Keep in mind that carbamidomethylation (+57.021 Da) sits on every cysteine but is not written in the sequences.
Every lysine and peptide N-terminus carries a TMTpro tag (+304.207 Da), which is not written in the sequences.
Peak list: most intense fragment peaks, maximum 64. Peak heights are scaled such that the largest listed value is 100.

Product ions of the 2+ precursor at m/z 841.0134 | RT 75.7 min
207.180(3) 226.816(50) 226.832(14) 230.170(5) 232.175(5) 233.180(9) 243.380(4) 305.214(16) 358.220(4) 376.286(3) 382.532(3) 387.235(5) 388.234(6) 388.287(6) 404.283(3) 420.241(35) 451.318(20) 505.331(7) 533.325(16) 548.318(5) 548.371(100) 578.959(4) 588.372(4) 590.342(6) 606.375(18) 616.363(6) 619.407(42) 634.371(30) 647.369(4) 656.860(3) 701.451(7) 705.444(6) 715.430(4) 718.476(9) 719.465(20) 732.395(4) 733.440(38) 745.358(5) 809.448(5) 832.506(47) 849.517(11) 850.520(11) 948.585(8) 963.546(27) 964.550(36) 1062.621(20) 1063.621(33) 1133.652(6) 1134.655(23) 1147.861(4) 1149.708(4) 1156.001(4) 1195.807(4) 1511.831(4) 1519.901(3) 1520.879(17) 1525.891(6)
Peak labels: 305.214 -> cleaved tag | 420.241 -> b1 | 451.318 -> y1 | 505.331 -> a2 | 533.325 -> b2 | 548.371 -> y2 | 606.375 -> a3 | 616.363 -> b3-H2O | 619.407 -> y3 | 634.371 -> b3 | 701.451 -> y4-NH3 | 705.444 -> a4 | 715.430 -> b4-H2O | 718.476 -> y4 | 733.440 -> b4 | 832.506 -> b5 | 849.517 -> y5 | 850.520 -> y5 isotope | 948.585 -> y6 | 963.546 -> b6 | 1062.621 -> b7 | 1133.652 -> b8
Likeliest peptide: DITVVMVAPK
Confidence: 99%
Modifications: only the fixed ones
Elemental formula: C64[13C]14H135N13[15N]4O20S
Precursor mass error: -1.1 ppm
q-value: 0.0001
Precursor neutral mass: 1680.012 Da

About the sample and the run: Proteins were digested with trypsin. The data come from Orbitrap Fusion Lumos.